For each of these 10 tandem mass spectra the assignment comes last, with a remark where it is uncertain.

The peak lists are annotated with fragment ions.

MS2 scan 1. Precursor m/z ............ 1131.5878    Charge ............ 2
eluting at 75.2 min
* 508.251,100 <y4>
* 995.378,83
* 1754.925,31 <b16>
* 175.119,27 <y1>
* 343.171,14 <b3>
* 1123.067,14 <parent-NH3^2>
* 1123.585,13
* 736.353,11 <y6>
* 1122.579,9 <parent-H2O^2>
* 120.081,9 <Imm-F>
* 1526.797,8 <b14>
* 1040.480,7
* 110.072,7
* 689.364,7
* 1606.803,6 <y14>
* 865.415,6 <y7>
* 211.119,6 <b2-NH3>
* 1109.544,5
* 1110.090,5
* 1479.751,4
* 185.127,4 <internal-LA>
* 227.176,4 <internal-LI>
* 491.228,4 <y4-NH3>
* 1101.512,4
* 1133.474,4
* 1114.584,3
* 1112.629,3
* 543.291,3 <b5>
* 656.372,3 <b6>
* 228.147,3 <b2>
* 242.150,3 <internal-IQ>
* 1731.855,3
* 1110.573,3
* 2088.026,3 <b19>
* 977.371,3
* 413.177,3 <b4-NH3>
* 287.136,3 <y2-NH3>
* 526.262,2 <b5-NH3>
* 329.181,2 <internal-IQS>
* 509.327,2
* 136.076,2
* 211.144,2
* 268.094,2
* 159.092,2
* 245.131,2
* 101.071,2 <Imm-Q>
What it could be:
1) ARDSLIQSLATQLELDGFER 90%
Formula: C97H160N28O34 | Bonds covered: 8 of 19 | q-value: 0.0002

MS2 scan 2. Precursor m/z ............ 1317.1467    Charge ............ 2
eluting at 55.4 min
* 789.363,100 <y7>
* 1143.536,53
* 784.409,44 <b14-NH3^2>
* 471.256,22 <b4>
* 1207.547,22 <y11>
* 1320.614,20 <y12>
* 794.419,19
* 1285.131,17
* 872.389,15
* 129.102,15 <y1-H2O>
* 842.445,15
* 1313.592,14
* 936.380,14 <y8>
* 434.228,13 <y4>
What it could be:
1) LKNDIEEQETLLGTIM[Oxidation]PEEESAK 90%
Formula: C111H185N27O44S | Bonds covered: 6 of 22 | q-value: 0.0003

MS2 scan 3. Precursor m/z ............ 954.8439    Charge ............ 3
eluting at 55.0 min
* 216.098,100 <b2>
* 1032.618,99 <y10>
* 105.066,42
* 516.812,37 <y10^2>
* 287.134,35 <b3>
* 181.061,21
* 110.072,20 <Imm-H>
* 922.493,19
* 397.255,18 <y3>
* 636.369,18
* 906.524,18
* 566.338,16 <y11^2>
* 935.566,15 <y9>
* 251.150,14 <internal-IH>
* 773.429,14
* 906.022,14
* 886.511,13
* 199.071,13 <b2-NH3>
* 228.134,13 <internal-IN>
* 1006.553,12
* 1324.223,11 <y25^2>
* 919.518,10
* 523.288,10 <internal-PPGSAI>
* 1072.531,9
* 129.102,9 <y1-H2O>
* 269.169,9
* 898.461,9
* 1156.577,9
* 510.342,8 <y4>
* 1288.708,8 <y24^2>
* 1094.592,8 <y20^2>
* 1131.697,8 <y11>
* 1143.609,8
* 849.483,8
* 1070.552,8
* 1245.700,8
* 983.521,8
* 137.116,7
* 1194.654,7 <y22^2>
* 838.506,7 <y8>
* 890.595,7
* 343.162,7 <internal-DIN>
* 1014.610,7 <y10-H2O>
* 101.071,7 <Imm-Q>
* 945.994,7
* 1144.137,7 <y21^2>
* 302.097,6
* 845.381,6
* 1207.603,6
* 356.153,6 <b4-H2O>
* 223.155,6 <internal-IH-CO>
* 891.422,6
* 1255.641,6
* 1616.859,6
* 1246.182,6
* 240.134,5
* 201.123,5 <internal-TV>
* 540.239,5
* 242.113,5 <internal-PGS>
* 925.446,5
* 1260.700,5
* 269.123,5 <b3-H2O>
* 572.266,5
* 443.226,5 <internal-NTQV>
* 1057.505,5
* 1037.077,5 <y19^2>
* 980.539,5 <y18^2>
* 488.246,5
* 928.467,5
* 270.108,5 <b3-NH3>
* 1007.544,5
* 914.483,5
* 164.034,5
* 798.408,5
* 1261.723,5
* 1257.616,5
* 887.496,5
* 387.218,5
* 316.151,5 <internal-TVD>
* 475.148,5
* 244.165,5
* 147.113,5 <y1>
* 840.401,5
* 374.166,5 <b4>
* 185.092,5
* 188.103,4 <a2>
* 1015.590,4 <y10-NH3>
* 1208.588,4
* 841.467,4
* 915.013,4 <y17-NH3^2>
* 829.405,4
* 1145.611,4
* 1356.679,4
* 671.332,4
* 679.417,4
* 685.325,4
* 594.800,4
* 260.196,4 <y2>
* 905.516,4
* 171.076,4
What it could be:
1) SQASTTVDINTQVEKEVPPGSAIIHIK 99%
Formula: C124H208N34O43 | Bonds covered: 16 of 26 | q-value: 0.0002

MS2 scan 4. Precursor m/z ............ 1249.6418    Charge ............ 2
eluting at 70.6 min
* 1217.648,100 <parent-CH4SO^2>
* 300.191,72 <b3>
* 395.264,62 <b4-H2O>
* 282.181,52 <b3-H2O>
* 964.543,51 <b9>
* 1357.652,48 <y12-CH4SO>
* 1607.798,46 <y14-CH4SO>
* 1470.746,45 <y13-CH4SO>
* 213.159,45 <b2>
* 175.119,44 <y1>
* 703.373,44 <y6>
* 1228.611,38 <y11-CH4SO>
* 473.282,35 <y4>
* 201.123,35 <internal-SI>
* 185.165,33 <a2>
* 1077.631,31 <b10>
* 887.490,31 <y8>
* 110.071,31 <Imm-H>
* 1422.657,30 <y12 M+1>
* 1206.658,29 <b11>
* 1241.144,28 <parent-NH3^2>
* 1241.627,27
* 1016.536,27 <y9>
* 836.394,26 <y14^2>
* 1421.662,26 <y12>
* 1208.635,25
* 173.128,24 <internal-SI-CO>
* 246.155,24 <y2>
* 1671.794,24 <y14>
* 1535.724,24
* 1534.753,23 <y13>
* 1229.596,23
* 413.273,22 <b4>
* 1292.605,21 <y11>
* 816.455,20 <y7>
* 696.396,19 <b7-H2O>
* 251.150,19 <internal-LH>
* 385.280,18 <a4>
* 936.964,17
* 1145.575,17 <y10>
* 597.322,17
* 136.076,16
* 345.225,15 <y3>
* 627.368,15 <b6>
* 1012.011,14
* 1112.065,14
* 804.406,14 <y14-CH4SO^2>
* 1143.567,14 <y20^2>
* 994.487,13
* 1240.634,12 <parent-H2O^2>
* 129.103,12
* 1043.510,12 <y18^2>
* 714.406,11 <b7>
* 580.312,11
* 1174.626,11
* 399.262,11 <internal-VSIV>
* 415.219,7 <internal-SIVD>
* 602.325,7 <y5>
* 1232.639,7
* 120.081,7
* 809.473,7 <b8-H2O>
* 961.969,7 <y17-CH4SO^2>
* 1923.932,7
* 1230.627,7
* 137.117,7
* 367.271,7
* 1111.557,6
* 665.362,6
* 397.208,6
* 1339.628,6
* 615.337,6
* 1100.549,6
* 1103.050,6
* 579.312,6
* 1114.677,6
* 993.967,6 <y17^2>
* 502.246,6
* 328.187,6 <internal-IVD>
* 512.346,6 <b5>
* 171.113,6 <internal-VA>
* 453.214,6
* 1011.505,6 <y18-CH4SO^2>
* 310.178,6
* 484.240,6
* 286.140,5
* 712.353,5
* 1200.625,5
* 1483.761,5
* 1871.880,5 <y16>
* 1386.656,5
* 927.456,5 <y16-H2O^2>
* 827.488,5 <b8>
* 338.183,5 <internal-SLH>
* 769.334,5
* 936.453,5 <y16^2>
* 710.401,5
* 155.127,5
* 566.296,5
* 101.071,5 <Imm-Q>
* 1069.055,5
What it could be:
1) LVSIVDSLHLEM[Oxidation]EEALTEQVAR 99%
Formula: C107H180N28O38S | Bonds covered: 20 of 21 | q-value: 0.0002

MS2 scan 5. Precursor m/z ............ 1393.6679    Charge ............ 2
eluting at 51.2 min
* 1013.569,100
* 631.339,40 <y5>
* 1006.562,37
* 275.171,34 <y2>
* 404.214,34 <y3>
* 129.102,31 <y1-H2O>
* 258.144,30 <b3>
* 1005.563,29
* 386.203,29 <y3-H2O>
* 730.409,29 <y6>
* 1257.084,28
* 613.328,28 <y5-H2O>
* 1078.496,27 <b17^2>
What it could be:
1) TGVC[Carbamidomethyl]IC[Carbamidomethyl]FYQHKEEYQLVQVEQK 60%

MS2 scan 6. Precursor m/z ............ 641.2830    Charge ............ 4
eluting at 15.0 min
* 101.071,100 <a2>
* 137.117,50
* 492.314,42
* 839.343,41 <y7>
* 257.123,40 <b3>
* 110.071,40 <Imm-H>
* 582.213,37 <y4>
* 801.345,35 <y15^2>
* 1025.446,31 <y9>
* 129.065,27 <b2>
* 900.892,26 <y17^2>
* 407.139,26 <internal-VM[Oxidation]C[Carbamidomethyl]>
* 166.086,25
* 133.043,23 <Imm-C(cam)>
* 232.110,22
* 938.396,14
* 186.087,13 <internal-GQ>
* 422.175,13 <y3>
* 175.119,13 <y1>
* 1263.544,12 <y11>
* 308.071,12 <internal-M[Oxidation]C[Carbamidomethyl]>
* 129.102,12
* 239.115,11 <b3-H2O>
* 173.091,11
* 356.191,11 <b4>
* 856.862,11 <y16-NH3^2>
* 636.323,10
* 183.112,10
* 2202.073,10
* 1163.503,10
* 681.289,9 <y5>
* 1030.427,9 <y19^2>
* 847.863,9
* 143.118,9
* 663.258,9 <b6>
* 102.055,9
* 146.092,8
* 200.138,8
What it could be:
1) AGQVM[Oxidation]C[Carbamidomethyl]VAQGSGHTHSVGTVC[Carbamidomethyl]C[Carbamidomethyl]SR 99%
Formula: C99H164N36O36S4 | Bonds covered: 14 of 23 | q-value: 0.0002

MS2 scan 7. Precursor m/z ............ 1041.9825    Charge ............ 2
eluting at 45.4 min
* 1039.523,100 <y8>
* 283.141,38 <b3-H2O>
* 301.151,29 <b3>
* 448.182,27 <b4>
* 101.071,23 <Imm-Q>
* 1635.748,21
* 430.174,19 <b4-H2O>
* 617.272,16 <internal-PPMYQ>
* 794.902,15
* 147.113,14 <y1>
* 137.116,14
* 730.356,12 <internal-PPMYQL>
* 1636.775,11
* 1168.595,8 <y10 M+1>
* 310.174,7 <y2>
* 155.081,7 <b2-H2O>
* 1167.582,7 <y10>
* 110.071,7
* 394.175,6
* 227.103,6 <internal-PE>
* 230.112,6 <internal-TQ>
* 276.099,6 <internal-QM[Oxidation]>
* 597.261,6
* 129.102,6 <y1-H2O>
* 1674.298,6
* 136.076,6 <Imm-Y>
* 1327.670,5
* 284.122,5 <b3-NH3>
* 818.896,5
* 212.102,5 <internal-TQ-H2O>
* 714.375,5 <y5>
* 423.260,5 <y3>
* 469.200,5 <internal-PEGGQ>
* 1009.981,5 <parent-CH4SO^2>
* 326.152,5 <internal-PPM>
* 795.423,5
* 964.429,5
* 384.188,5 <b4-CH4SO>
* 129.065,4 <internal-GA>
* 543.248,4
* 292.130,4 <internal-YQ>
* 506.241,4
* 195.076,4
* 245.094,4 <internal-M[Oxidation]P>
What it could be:
1) ATQM[Oxidation]PEGGQGAPPMYQLYK 90%
Formula: C91H139N23O29S2 | Bonds covered: 8 of 18 | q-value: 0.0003

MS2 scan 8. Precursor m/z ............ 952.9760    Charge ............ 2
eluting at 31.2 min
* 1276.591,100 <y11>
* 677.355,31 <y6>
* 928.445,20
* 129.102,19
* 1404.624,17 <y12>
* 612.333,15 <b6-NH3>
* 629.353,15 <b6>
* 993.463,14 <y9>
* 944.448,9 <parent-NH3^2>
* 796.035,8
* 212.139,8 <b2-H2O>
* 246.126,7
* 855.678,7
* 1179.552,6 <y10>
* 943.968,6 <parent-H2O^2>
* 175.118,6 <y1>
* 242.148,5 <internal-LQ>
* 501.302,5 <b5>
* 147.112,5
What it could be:
1) KTGTLQPWNSDSTLNSR 90%
Formula: C80H129N25O29 | Bonds covered: 6 of 16 | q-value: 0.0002

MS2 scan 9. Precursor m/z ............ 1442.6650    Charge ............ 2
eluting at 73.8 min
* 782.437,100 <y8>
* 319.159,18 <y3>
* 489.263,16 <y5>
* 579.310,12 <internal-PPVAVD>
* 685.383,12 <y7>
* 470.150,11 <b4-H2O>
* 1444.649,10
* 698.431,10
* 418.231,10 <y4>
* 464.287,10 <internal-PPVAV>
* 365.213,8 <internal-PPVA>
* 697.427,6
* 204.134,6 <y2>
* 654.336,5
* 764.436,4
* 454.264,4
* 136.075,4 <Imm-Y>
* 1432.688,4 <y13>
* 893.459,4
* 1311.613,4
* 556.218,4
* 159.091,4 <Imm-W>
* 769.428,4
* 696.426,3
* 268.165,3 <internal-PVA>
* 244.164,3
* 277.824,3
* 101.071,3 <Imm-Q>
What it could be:
1) EENDLGLFGYWQTEEYQPPVAVDGK 90%
Formula: C131H186N30O44 | Bonds covered: 7 of 24 | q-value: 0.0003

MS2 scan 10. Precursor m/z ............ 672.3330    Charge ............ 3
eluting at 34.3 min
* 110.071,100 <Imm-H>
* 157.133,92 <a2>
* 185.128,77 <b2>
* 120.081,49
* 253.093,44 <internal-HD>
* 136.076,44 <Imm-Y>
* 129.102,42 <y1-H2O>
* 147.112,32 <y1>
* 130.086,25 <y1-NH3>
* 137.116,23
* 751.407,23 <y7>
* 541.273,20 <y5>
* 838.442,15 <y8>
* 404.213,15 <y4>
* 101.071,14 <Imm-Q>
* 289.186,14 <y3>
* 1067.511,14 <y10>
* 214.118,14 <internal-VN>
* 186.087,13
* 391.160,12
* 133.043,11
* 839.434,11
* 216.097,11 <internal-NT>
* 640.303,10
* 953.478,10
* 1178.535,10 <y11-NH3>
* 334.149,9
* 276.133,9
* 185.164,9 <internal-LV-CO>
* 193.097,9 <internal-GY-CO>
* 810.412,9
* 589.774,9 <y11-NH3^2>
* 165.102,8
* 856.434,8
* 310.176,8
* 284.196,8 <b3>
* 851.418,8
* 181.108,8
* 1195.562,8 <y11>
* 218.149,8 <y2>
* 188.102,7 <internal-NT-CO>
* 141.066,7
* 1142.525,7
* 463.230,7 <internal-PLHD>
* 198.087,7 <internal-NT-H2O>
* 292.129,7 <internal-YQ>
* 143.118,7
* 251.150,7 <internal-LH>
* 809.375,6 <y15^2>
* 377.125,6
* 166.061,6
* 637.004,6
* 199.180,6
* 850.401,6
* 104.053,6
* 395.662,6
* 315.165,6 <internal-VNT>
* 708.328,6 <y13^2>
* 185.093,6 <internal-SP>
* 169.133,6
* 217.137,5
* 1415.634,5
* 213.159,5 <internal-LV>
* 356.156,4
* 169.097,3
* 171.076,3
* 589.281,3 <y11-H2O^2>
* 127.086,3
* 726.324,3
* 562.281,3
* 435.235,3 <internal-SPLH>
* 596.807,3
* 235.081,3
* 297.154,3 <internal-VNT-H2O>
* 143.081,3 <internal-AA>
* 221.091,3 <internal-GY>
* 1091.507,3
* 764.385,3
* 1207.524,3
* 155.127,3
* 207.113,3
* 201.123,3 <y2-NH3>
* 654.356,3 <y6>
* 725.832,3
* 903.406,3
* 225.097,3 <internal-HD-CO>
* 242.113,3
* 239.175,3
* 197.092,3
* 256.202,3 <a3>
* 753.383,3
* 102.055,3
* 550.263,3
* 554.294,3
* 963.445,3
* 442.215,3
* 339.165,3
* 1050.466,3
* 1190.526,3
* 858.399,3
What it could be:
1) ALVNTTGYQNDSPLHDAAK 99%
Formula: C86H135N25O31 | Bonds covered: 14 of 18 | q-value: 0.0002

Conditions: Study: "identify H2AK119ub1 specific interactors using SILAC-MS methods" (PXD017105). The sample material stems from Homo sapiens. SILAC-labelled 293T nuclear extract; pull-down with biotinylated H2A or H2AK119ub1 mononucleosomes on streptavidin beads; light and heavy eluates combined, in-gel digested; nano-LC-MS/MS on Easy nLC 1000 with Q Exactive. Experimental condition: strain: HEK293T; material: nuclear extract pull-down; extract: mononucleosome pull-down, in-gel digest; bait: H2AK119ub1 mononucleosome and unmodified H2A mononucleosome mixed. The peptides come from proteins digested with trypsin. MS/MS on Q Exactive, fragmentation by HCD.